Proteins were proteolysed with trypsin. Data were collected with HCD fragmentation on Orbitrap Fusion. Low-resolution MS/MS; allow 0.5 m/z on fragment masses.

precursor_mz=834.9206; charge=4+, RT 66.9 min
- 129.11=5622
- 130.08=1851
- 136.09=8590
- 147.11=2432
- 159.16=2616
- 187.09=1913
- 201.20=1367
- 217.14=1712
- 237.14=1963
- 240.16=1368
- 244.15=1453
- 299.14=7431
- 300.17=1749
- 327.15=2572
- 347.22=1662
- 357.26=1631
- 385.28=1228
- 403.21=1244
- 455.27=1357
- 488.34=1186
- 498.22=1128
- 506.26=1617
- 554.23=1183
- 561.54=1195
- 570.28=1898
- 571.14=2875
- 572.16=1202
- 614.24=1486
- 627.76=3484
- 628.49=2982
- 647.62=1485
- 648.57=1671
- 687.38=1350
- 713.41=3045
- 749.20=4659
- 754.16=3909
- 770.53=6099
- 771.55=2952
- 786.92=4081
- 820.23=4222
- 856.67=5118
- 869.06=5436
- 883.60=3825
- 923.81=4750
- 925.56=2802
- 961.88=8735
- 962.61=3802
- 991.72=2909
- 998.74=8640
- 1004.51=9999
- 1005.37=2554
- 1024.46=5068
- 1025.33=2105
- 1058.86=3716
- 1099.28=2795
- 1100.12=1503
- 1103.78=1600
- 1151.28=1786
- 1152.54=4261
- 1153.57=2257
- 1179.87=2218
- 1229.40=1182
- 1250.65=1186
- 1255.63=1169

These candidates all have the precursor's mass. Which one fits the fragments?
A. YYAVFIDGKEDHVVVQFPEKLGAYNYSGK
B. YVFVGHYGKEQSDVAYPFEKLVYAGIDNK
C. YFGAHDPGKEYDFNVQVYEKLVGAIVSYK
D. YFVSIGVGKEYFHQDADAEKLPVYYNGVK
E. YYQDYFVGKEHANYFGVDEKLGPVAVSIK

Answer: E
Ion types: b and y; matched: 9 for A, 8 for B, 5 for C, 4 for D and 27 for E.

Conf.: very strong, 99%
Fragment matches: 129.11 is y(1)-H2O | 136.09 is Y immonium | 147.11 is y(1) | 299.14 is a(2) | 327.15 is b(2) | 347.22 is y(3) | 357.26 is y(7)++ | 455.27 is b(3) | 570.28 is b(4) | 571.14 is y(11)++ | 628.49 is y(12)++ | 647.62 is b(10)++ | 713.41 is y(7) | 770.53 is y(8) | 771.55 is y(8) isotope | 786.92 is y(22)+++ | 820.23 is y(23)+++ | 856.67 is b(21)+++ | 869.06 is y(24)+++ | 883.60 is y(9) | 961.88 is y(26)+++ | 1004.51 is y(27)+++ | 1058.86 is y(28)+++ | 1099.28 is b(18)++ | 1151.28 is y(21)++ | 1179.87 is y(22)++ | 1229.40 is y(23)++ | 1255.63 is y(12)